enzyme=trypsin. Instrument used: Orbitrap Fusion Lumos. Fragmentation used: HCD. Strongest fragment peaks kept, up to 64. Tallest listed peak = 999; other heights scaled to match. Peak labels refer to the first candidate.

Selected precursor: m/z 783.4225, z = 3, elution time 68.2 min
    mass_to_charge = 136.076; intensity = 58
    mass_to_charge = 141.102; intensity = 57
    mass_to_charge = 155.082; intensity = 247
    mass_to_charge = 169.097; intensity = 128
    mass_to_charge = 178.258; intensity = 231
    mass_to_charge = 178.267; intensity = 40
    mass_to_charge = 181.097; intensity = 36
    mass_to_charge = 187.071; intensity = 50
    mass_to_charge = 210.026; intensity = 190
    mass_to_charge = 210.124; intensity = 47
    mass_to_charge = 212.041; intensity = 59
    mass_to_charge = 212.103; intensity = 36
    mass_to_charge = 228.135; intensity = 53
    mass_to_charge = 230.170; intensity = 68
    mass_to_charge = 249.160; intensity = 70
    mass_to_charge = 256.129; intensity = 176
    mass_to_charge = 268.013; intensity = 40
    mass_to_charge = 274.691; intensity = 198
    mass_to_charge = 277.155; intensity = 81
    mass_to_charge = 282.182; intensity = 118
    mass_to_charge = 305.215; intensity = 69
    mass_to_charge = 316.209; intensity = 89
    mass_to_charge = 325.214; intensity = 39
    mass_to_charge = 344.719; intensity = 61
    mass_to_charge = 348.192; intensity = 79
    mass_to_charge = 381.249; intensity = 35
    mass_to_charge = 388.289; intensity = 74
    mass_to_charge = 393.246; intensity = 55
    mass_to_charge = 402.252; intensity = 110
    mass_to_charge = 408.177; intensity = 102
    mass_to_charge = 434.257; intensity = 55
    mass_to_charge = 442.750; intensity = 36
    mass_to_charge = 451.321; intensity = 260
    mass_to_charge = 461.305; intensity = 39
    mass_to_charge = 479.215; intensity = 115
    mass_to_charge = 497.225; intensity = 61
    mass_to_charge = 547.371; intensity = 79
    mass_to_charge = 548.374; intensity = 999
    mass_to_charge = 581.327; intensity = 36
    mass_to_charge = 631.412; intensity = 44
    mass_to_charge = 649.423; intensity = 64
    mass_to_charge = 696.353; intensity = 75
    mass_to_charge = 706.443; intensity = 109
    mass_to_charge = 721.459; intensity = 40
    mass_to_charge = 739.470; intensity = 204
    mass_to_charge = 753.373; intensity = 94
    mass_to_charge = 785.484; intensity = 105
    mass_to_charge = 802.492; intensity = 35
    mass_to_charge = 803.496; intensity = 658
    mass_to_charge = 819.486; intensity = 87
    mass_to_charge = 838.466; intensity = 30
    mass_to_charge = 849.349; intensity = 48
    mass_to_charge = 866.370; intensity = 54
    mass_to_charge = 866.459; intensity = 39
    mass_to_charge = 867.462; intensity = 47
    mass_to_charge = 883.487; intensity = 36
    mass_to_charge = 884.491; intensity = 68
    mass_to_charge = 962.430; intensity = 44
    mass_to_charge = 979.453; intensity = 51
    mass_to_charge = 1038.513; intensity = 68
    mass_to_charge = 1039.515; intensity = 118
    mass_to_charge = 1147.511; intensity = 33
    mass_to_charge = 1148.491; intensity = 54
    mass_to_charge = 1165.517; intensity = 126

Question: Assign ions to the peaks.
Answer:
| m/z | ion |
|---|---|
| 451.32 | y1 |
| 548.37 | y2 |
| 274.69 | y2^2 |
| 649.42 | y3 |
| 325.21 | y3^2 |
| 706.44 | y4 |
| 803.50 | y5 |
| 402.25 | y5^2 |
| 277.16 | b2 |
| 348.19 | b3 |
| 866.37 | b8 |
| 979.45 | b9 |
| 1165.52 | b11 |
| 631.41 | y3-H2O |
| 316.21 | y3-H2O^2 |
| 344.72 | y4-H2O^2 |
| 785.48 | y5-H2O |
| 393.25 | y5-H2O^2 |
| 849.35 | b8-NH3 |
| 962.43 | b9-NH3 |
| 1147.51 | b11-H2O |
| 1148.49 | b11-NH3 |
| 249.16 | a2 |
| 141.10 | int(PA-CO) |
| 155.08 | int(PG) |
| 169.10 | int(PA) |
| 187.07 | int(EG) |
| 228.14 | int(GLG) |
| 256.13 | int(PGT) |
| 282.18 | int(PAL) |
| 381.25 | int(PALV) |
| 136.08 | immonium Y |
| 305.22 | cleaved tag |

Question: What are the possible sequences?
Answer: IYAMNSEGLGEPALVPGTPK(+304.21)
Chance of being right: 99%
Other possibilities: none in contention

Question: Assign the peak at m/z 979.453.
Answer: m/z: 979.453 | Ion: b9 | Description: the first 9 residues (IYAMNSEGL), charge 1+